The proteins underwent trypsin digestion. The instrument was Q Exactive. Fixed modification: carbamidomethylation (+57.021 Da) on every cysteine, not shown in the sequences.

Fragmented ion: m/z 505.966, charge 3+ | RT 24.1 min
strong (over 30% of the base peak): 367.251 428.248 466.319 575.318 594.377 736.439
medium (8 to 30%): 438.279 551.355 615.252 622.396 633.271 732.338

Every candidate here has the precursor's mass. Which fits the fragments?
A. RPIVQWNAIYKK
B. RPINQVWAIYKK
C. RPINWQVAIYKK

RPIVQWNAIYKK, listed as A.

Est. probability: 99%
Fragment ions: 594.377 (b5) | 575.318 (y9 2+) | 466.319 (b4) | 367.251 (b3) | 736.439 (y6) | 438.279 (y3) | 622.396 (y5) | 551.355 (y4)